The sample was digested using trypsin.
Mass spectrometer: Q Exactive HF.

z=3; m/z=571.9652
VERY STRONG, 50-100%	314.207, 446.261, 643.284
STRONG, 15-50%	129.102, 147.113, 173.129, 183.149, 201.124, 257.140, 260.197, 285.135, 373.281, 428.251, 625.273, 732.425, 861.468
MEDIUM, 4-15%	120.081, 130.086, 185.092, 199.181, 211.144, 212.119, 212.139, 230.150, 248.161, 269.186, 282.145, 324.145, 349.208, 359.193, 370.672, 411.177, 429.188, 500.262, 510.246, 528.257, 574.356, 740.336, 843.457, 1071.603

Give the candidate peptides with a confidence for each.
HFGSVDPIEGTKPTTK (prob. 99%)

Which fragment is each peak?
643.284 (b(6)), 446.261 (y(4)), 129.102 (y(1)-H2O), 285.135 (b(2)), 147.113 (y(1)), 257.140 (a(2)), 861.468 (y(8)), 183.149 (internal PI-CO), 732.425 (y(7)), 625.273 (b(6)-H2O), 428.251 (y(4)-H2O), 843.457 (y(8)-H2O), 528.257 (b(5)), 130.086 (y(1)-NH3), 248.161 (y(2)), 510.246 (b(5)-H2O), 230.150 (y(2)-H2O), 429.188 (b(4)), 411.177 (b(4)-H2O), 740.336 (b(7)), 211.144 (internal PI), 574.356 (y(5)), 370.672 (b(7)++), 324.145 (b(3)-H2O), 349.208 (y(3)), 120.081 (imm(F)), 500.262 (a(5)), 1071.603 (y(10))

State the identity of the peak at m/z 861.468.
The signal at m/z 861.468 corresponds to y(8), namely the last 8 residues (EGTKPTTK), charge 1+.

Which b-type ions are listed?
b2, b4, b5, b6 and b7.

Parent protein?
GTP cyclohydrolase FolE2 (folE2, Q99W43), residues 15 to 30.

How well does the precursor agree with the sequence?
The m/z calculates to 571.9651, so the error is +0.2 ppm.